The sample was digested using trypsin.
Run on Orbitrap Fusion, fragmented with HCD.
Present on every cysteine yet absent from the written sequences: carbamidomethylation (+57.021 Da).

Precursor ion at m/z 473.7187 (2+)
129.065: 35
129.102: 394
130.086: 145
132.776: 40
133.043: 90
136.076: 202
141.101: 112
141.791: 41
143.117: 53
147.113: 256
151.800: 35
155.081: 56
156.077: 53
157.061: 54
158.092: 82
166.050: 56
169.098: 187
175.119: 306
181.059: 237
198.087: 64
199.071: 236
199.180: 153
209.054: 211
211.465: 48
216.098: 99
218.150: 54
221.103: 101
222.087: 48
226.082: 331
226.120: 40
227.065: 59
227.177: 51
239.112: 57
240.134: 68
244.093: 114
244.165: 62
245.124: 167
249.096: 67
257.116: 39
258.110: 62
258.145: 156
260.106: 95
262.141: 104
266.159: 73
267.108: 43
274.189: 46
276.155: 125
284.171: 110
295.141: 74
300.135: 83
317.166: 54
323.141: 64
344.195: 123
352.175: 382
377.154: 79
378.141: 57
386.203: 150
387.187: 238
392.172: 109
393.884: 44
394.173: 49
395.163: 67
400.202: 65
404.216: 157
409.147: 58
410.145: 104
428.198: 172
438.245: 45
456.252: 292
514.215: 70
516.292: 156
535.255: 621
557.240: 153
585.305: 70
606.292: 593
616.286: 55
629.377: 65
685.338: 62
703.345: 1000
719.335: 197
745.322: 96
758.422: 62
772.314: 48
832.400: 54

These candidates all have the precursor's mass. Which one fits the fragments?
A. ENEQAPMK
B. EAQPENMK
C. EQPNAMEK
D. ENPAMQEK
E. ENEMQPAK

D
b and y ion matches: 4 for A, 1 for B, 3 for C, 8 for D and 5 for E.

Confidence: 99%
Interpreted peaks: 147.11 = y1 | 276.16 = y2 | 404.22 = y3 | 535.26 = y4 | 606.29 = y5 | 703.35 = y6 | 352.18 = y6 2+ | 244.09 = b2 | 129.10 = y1-H2O | 130.09 = y1-NH3 | 258.15 = y2-H2O | 386.20 = y3-H2O | 387.19 = y3-NH3 | 685.34 = y6-H2O | 226.08 = b2-H2O | 227.07 = b2-NH3 | 394.17 = b4-H2O | 216.10 = a2 | 141.10 = PA-CO internal | 169.10 = PA internal | 258.11 = QE internal | 260.11 = MQ internal | 300.14 = PAM internal | 428.20 = PAMQ internal | 557.24 = PAMQE internal